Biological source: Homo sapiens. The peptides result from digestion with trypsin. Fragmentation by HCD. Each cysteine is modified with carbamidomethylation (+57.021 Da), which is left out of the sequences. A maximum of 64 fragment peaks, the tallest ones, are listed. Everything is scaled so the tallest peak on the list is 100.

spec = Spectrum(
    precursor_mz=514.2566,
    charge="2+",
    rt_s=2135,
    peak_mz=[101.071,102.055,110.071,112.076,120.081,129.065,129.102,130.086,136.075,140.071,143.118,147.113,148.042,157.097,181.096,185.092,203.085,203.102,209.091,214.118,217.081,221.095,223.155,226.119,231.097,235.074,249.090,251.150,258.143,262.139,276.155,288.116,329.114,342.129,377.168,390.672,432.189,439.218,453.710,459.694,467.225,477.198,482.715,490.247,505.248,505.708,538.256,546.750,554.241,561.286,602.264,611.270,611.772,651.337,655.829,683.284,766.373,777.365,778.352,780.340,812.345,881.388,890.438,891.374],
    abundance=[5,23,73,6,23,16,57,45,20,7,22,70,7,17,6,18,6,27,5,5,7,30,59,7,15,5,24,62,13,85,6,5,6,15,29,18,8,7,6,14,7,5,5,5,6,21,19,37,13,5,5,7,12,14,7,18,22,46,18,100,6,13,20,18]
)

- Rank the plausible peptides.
  HLSEALN(+0.98)DK
Estimated probability: 99%

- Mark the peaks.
  102.055 immonium E, 110.071 immonium H, 129.102 y1-H2O, 130.086 y1-NH3, 147.113 y1, 217.081 internal SE, 223.155 a2, 251.150 b2, 262.139 y2, 288.116 internal SEA, 377.168 y3, 467.225 b4, 490.247 y4, 505.248 parent-H2O 2+, 538.256 b5, 561.286 y5, 651.337 b6, 766.373 b7, 777.365 y7, 881.388 b8, 890.438 y8
Another precursor seems to contribute: M(+15.99)TPEDYEK, charge 2, m/z 514.72; its peaks: 249.090 b2, 276.155 y2, 439.218 y3, 554.241 y4, 683.284 y5, 780.340 y6